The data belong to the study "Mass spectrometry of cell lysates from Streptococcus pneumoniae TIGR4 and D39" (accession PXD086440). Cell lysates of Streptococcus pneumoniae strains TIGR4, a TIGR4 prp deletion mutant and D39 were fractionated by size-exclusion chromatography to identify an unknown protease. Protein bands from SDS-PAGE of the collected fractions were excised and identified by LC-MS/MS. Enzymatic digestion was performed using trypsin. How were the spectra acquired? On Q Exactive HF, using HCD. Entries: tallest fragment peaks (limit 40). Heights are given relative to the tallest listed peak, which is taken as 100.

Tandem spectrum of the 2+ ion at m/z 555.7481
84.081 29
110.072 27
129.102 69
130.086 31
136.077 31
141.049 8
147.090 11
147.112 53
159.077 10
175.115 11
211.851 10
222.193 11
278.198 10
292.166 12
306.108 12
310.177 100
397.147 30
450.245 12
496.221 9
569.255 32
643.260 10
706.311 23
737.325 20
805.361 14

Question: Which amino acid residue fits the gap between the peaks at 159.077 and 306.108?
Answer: Observed 147.031, residue mass 147.035, matched to methionine (M) with oxidation.

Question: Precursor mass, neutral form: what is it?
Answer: 1109.482 Da [(m/z − 1.00728) × 2].

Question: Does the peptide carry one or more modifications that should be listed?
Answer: Yes. Reportable: oxidation on M3.

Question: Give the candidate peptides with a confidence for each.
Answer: ASM[+15.9949]VHSGDYK - 99%

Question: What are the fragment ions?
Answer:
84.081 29 immonium K-NH3
110.072 27 immonium H
129.102 69 y1-H2O
130.086 31 y1-NH3
136.077 31 immonium Y
141.049 8 ?
147.090 11 ?
147.112 53 y1
159.077 10 b2
175.115 11 ?
211.851 10 ?
222.193 11 ?
278.198 10 ?
292.166 12 y2-H2O
306.108 12 b3
310.177 100 y2
397.147 30 internal HSGD
450.245 12 ?
496.221 9 ?
569.255 32 y5
643.260 10 ?
706.311 23 y6
737.325 20 ?
805.361 14 ?

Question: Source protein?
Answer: Large ribosomal subunit protein bL35 (rpmI, Q04KW8, Streptococcus pneumoniae), residues 47 to 56.